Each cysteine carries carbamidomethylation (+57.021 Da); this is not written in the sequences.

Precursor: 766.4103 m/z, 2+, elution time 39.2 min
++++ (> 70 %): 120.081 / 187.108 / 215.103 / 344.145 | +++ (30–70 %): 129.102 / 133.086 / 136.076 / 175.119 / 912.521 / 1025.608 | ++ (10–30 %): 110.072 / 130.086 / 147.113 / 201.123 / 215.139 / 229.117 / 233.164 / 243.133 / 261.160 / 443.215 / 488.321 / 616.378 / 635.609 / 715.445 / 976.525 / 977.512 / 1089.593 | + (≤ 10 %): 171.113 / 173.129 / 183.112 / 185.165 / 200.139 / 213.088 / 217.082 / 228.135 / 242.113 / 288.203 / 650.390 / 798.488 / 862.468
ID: DVEVLNM(ox)VQSLLR
Assignment confidence: 99%
Modified residues: oxidation on M7 | Calculated mass: 1530.8076 Da | Precursor mass error: -1.0 ppm | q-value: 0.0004 | Protein: SAM domain-containing protein (LMXM_08_29_2630, E9ALG1)
Peak assignments:
173.129,SL-28 internal
175.119,y1
183.112,SL-18 internal
187.108,a2
200.139,LN-28 internal
201.123,SL internal
215.103,b2
228.135,LN internal
229.117,VE internal
288.203,y2
344.145,b3
443.215,b4
488.321,y4
616.378,y5
715.445,y6
798.488,y7-64
912.521,y8-64
976.525,y8
1025.608,y9-64

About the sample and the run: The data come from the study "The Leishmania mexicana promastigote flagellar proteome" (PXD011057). The sample was obtained from Leishmania mexicana MHOM/GT/2001/U1103. Recorded for this sample: run type: fraction series; time: promastigote stage; material: deflagellated cell bodies; extract: detergent-soluble (1% octylglucoside supernatant); fraction: gel slice 3. The digestion used trypsin. The instrument in this experiment was Q Exactive.